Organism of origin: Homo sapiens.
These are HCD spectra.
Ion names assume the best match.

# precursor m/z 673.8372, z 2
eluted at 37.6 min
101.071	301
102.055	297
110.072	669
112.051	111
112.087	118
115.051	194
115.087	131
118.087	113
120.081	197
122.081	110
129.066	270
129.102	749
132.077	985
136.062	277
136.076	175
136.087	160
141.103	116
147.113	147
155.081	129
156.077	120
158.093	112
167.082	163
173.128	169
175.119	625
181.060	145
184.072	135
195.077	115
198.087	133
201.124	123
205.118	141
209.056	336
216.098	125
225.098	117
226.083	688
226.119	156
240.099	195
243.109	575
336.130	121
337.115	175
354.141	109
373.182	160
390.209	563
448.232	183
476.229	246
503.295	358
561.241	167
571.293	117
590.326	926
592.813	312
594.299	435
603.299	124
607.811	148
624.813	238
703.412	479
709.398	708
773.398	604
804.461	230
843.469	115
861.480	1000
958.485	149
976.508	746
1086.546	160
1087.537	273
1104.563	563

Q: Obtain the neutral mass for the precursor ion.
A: It comes to 1345.660 Da, via (m/z − 1.00728) × 2.

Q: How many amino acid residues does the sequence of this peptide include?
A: The peptide is 12 residues long.

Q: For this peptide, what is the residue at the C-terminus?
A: The residue is arginine (R).

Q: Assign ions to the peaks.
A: {"175.12": "y_1 +R", "390.21": "y_3 +SQ", "503.30": "y_4 +L", "590.33": "y_5 +S", "703.41": "y_6 +L", "804.46": "y_7 +T", "861.48": "y_8 +G", "976.51": "y_9 +D", "1104.56": "y_10 +Q", "243.11": "b_2 +NQ", "158.09": "y_1-NH3", "373.18": "y_3-NH3", "843.47": "y_8-H2O", "1086.55": "y_10-H2O", "1087.54": "y_10-NH3", "607.81": "y_11-H2O²⁺", "225.10": "b_2-H2O", "226.08": "b_2-NH3", "354.14": "b_3-NH3", "173.13": "int. LS-CO", "198.09": "int. SQ-H2O", "201.12": "int. LS", "216.10": "int. SQ", "101.07": "imm Q", "112.09": "imm R-NH3"}

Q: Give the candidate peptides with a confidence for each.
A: {"NQQDGTLSLSQR": "near certain"}

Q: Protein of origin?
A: ER membrane protein complex subunit 10 (EMC10, Q5UCC4), residues 77 to 88.